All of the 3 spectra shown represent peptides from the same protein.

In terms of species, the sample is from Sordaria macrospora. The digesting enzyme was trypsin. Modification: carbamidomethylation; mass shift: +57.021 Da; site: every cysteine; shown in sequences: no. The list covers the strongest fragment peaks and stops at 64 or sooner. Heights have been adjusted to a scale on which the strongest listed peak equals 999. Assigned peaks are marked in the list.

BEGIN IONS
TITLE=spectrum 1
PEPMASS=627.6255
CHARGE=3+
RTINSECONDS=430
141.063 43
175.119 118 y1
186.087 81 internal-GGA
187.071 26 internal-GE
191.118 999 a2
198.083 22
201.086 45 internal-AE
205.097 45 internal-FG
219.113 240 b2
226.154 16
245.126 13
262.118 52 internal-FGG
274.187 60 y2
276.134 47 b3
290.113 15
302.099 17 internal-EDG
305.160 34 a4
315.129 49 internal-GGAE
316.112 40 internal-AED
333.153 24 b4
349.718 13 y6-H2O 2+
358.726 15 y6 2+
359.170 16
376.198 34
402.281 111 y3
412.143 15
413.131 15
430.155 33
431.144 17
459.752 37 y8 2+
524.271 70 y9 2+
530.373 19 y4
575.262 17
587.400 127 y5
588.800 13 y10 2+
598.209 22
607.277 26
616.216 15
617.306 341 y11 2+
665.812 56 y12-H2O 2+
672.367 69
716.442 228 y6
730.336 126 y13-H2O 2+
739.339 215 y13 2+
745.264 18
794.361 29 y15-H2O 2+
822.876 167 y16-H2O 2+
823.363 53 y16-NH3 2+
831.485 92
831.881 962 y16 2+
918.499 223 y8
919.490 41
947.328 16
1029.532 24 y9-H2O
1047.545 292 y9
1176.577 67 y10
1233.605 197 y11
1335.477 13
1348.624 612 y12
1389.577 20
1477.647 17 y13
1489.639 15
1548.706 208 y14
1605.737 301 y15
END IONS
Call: AFGGAEDGEESDEGKKVR 99%

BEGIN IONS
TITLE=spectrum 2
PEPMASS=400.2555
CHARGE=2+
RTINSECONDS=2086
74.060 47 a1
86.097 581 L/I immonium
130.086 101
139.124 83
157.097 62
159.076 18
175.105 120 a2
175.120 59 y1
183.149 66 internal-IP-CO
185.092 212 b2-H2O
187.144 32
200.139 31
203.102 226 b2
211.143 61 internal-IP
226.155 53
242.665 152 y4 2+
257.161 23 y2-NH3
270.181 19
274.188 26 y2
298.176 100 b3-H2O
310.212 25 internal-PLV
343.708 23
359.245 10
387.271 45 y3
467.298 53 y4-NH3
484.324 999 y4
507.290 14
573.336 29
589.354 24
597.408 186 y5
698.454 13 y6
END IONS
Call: TTIPLVR 99%

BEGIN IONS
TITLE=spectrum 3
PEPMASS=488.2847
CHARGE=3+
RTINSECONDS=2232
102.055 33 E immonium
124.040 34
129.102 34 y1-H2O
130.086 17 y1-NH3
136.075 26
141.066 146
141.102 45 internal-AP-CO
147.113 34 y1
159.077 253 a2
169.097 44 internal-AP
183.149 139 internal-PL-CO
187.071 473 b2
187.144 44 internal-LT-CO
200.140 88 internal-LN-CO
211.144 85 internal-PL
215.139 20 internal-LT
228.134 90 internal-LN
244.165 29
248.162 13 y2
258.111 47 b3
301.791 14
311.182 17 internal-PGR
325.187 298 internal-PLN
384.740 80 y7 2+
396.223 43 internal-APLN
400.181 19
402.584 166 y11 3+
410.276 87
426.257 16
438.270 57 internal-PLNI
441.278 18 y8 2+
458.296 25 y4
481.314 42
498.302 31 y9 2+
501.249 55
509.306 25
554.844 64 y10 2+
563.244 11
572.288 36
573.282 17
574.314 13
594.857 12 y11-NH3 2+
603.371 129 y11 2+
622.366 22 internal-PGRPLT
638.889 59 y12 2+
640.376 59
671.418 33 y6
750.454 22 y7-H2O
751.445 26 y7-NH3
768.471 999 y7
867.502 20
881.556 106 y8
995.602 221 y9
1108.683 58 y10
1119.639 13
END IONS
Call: GEAPLNIPGRPLTK 99%

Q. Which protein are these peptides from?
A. Amidohydrolase-related domain-containing protein (SMACR_02181, A0A8S8ZTF0).

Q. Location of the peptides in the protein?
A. TTIPLVR (28-34), GEAPLNIPGRPLTK (64-77), AFGGAEDGEESDEGKKVR (358-375).

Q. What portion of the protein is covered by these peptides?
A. 10% of the protein: 39 of 394 residues.